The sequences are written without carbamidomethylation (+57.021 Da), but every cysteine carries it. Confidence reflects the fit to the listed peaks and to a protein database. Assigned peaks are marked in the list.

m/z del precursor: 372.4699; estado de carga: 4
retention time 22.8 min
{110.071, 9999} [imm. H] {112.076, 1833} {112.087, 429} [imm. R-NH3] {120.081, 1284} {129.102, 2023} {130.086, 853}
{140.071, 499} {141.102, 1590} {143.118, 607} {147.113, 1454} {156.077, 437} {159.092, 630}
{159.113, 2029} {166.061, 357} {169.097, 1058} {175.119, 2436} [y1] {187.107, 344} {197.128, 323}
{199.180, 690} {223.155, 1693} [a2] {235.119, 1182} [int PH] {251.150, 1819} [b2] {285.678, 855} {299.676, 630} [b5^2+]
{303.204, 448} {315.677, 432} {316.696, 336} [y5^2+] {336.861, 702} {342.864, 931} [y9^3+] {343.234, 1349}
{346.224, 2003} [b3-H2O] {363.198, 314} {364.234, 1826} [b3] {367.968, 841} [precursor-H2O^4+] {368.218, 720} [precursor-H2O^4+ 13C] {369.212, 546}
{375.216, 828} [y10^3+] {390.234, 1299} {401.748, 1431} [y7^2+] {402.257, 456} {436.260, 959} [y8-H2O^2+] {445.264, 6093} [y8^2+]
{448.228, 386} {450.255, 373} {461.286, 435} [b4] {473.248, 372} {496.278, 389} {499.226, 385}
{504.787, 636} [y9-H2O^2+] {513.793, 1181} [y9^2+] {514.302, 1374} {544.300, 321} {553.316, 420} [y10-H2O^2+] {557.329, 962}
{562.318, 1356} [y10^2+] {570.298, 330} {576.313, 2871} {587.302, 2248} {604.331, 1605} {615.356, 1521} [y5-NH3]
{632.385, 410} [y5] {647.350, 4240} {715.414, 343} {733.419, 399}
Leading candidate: HLLPHSGITSLRR (very high, 99%)
Precursor mass error: -1.6 ppm; Bond coverage: 7 of 12; Order not fixed by the main ion series: H1-L2, G7-I8, T9-R12

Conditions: Fragmentation was done with HCD. Material: synthetic peptides.